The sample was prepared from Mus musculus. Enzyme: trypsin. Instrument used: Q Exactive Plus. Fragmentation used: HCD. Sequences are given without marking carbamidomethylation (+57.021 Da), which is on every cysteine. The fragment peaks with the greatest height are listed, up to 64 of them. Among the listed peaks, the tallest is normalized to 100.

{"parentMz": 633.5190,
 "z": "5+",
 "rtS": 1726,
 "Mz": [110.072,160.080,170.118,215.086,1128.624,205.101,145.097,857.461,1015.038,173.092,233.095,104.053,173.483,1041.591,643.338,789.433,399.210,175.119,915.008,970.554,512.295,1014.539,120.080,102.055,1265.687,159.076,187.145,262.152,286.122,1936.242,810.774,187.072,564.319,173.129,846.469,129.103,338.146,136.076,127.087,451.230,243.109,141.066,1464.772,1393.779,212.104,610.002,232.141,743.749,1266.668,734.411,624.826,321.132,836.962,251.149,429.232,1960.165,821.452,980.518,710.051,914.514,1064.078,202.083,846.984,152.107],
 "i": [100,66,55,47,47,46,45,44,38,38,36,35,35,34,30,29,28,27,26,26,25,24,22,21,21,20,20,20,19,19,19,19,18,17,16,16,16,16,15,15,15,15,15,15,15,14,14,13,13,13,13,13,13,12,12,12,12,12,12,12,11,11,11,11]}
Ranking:
  MTATGSGENSTVAEHLIAQHSAIK(+86.04)MLHSR - high, 90%
Precursor error: +1.1 ppm
Intensity explained: 66%
Bond coverage: 17 of 28
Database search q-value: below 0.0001
Protein: COP9 signalosome complex subunit 6 (Cops6, O88545)
Taxon: Mus musculus
Neutral mass: 3162.559 Da
Explained peaks:
E immonium 102.055
M immonium 104.053
H immonium 110.072
int(TG-H2O) 141.066
int(TA-CO) 145.097
int(TG) 159.076
int(TA) 173.092
y_1 175.119
int(GE) 187.072
int(NS) 202.083
a_2 205.101
b_2-H2O 215.086
b_2 233.095
int(HL) 251.149
y_2 262.152
b_3-H2O 286.122
int(AEH) 338.146
y_3 399.210
y_6++ 429.232
int(AEHL) 451.230
y_4 512.295
y_14+++ 564.319
y_15+++ 610.002
y_10-NH3++ 624.826
y_5 643.338
y_13++ 789.433
y_14-H2O++ 836.962
y_6 857.461
y_15++ 914.514
y_7 970.554
y_17++ 1014.539
y_17++ 13C 1015.038
y_8 1041.591
y_18++ 1064.078
y_9 1128.624
y_10 1265.687
y_12 1464.772